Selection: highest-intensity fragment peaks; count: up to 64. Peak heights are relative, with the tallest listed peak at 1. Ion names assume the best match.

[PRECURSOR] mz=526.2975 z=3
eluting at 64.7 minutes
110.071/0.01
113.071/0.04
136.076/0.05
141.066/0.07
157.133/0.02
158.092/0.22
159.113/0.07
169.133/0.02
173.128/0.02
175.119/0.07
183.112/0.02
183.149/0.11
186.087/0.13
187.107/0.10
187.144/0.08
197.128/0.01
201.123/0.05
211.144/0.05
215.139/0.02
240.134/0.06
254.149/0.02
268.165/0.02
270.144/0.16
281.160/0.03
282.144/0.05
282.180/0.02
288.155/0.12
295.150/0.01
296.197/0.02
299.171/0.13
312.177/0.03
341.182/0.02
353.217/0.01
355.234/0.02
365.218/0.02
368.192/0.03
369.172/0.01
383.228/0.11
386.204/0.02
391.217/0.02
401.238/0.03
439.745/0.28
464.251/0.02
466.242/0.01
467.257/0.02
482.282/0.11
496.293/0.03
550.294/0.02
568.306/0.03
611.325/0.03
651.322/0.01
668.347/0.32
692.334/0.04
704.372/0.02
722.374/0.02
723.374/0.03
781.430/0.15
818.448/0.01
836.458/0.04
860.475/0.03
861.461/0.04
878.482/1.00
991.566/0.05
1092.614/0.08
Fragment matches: 175.119 y1 +R, 312.177 y2 +H, 482.282 y4 +GI, 611.325 y5 +E, 668.347 y6 +G, 781.430 y7 +L, 391.217 y7²⁺, 878.482 y8 +P, 439.745 y8²⁺, 991.566 y9 +I, 1092.614 y10 +T, 186.087 b2 +NA, 299.171 b3 +L, 386.204 b4 +S, 295.150 y2-NH3, 651.322 y6-NH3, 860.475 y8-H2O, 861.461 y8-NH3, 281.160 b3-H2O, 282.144 b3-NH3, 368.192 b4-H2O, 369.172 b4-NH3, 467.257 b5-H2O, 568.306 b6-H2O, 158.092 a2, 159.113 int SV-CO, 173.128 int LS-CO, 183.112 int LS-H2O, 183.149 int IP-CO, 187.107 int SV, 187.144 int TI-CO, 197.128 int TI-H2O, 201.123 int LS, 211.144 int IP, 215.139 int TI, 268.165 int PLG, 270.144 int SVT-H2O, 288.155 int SVT, 401.238 int LSVT, 110.071 H immonium
Plausible peptides:
* NALSVTIPLGEGIHR (near certain)
Formula: C69H117N21O21
Theoretical neutral mass: 1575.8733 Da
Precursor error: -1.7 ppm
Bonds covered: 12 of 14
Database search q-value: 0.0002
Species: Segatella baroniae
Neutral mass: 1575.871 Da
Order taken from the database: N1-A2, G12-I13

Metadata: Taxonomy: Segatella baroniae B14. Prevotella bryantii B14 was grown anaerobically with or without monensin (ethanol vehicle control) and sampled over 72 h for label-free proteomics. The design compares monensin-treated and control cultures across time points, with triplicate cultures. Sample details: strain: B14; material: cells; medium: M2-B. Digestion was done with trypsin. Instrument = Q Exactive HF; fragmentation = HCD.